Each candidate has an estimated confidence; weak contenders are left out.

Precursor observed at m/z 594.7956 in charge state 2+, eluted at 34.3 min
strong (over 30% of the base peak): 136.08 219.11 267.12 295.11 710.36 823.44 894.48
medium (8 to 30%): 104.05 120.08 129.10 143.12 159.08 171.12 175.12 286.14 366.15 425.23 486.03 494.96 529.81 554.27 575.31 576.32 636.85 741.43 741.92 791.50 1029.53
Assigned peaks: immonium M 104.05; immonium F 120.08; y1-H2O 129.10; immonium Y 136.08; int. LG-CO 143.12; int. LG 171.12; a2 267.12; int. GVE 286.14; b2 295.11; b3 366.15; y3 425.23; y4 554.27; y6 710.36; y7 823.44; y8 894.48
Peptide call: YMALGVEMFK (99%)
PTMs: none; Error: +4.0 ppm; Explained intensity: 66%; Bond coverage: 5 of 9; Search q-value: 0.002; Protein: inorganic diphosphatase (C3Y92_11915, A0A4P6HRG7); Protein positions: 176-185; Order not fixed by the main ion series: Y1-M2, G5-V6, M8-K10

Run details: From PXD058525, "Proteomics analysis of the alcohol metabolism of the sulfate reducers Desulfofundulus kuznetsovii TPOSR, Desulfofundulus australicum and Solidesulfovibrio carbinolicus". The sample: material: cells; genotype: wild type; treatment: electron donor: ethanol; dose: 20 mM; medium: sulfate basal medium with cobalt and vitamin B12; time: mid-exponential phase. For digestion, trypsin was used. Precursors were fragmented using HCD; instrument: Orbitrap Exploris 480.